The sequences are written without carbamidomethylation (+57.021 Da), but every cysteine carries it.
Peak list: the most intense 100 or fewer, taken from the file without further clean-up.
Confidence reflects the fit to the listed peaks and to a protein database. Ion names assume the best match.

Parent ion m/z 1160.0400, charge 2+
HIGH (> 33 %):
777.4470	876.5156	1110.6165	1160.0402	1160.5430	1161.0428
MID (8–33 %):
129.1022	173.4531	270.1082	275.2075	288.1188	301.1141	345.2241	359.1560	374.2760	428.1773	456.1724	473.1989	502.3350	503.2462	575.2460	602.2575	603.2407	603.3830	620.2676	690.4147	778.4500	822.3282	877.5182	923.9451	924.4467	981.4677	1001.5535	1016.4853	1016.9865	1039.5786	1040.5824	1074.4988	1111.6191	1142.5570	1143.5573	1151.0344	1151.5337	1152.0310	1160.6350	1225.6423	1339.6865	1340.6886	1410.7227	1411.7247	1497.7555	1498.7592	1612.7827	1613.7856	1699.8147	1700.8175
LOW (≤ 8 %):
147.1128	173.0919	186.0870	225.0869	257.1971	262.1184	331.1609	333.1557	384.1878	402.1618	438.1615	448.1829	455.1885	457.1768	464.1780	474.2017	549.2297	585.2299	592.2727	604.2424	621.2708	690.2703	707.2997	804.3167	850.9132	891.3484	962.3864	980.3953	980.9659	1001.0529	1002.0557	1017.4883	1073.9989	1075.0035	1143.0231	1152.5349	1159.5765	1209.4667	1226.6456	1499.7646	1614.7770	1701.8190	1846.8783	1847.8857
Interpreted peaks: [(129.1022, "y1-H2O"), (147.1128, "y1"), (173.0919, "b2"), (186.0870, "int(AN)"), (257.1971, "y2-H2O"), (262.1184, "int(NF)"), (270.1082, "b3-H2O"), (275.2075, "y2"), (288.1188, "b3"), (301.1141, "int(DAN)"), (331.1609, "a4"), (333.1557, "int(ANF)"), (359.1560, "b4"), (374.2760, "y3"), (402.1618, "int(TDAN)"), (448.1829, "int(DANF)"), (455.1885, "b5-H2O"), (456.1724, "b5-NH3"), (457.1768, "b5-NH3 isotope"), (464.1780, "int(NFSD)"), (473.1989, "b5"), (474.2017, "b5 isotope"), (502.3350, "y4"), (592.2727, "a6"), (602.2575, "b6-H2O"), (603.2407, "b6-NH3"), (603.3830, "y5"), (604.2424, "b6-NH3 isotope"), (620.2676, "b6"), (621.2708, "b6 isotope"), (690.2703, "b7-NH3"), (690.4147, "y6"), (707.2997, "b7"), (777.4470, "y7"), (778.4500, "y7 isotope"), (804.3167, "b8-H2O"), (822.3282, "b8"), (876.5156, "y8"), (877.5182, "y8 isotope"), (891.3484, "b9-H2O"), (923.9451, "y17++"), (924.4467, "y17++ isotope"), (962.3864, "b10-H2O"), (980.3953, "b10"), (980.9659, "y18++"), (981.4677, "y18++ isotope"), (1016.4853, "y19++"), (1016.9865, "y19++ isotope"), (1017.4883, "y19++ 2nd isotope"), (1039.5786, "y9"), (1040.5824, "y9 isotope"), (1073.9989, "y20++"), (1074.4988, "y20++ isotope"), (1075.0035, "y20++ 2nd isotope"), (1110.6165, "y10"), (1111.6191, "y10 isotope"), (1151.0344, "p-H2O++"), (1151.5337, "p-NH3++"), (1152.0310, "p-NH3++ isotope"), (1152.5349, "p-NH3++ 2nd isotope"), (1160.0402, "p++"), (1160.5430, "p++ isotope"), (1161.0428, "p++ 2nd isotope"), (1209.4667, "b12"), (1225.6423, "y11"), (1226.6456, "y11 isotope"), (1339.6865, "y12"), (1340.6886, "y12 isotope"), (1410.7227, "y13"), (1411.7247, "y13 isotope"), (1497.7555, "y14"), (1498.7592, "y14 isotope"), (1499.7646, "y14 2nd isotope"), (1612.7827, "y15"), (1613.7856, "y15 isotope"), (1614.7770, "y15 2nd isotope"), (1699.8147, "y16"), (1700.8175, "y16 isotope"), (1701.8190, "y16 2nd isotope"), (1846.8783, "y17"), (1847.8857, "y17 isotope")]
Rank 1: ATDANFSDSANDAYVSSTQVKK, probability 99%
From protein: Transcription termination factor Rho (rho, A0AA86AJW6) | Position in protein: 123-144

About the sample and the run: Species in the dataset: Sulfurospirillum multivorans and Sulfurospirillum cavolei NBRC 109482. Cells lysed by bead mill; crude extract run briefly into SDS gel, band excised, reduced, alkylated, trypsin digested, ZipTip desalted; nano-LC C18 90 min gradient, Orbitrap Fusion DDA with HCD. Sample conditions: material: cells; extract: crude extract, short SDS gel cleanup. Peptides were generated by digestion with trypsin. For these measurements the instrument was Orbitrap Fusion and fragmentation was done by HCD.